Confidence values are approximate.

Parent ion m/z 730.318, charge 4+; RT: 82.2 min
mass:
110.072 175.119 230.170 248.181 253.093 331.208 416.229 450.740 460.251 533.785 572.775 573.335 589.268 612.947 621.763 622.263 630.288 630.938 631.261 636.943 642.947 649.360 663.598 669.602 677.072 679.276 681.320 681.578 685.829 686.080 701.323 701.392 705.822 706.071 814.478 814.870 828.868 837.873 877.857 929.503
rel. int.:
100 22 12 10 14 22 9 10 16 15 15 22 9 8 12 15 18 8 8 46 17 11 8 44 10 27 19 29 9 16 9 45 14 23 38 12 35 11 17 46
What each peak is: 110.072 imm(H), 929.503 y8, 701.392 y6, 814.478 y7, 679.276 b10++, 706.071 precursor-H3PO4++++ isotope, 175.119 y1, 331.208 y3, 573.335 y5, 630.288 b10-H3PO4++, 877.857 b15-H3PO4++, 460.251 y4, 533.785 y9++, 572.775 b9-H3PO4++, 622.263 b9++ isotope, 253.093 int(HD), 705.822 precursor-H3PO4++++, 230.170 tag ion, 621.763 b9++, 450.740 b7-H3PO4++, 701.323 b12-H3PO4++, 416.229 b6++
Candidate peptides:
- (tmt)-TGESARS(ph)EDDAAS(ph)GEHDIQIEGVR	50%
- (tmt)-T(ph)GESARSEDDAAS(ph)GEHDIQIEGVR	40%
- (tmt)-TGES(ph)ARSEDDAAS(ph)GEHDIQIEGVR	5%
The site of the modification is ambiguous.
Taxon: Mus musculus

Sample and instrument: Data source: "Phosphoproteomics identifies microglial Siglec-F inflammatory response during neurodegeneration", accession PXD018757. The sample under study is from Mus musculus. The sample: method: TMT labelled, phosphopeptide enrichment, LC-MS/MS. The proteins underwent trypsin digestion. Fragmentation mode: HCD.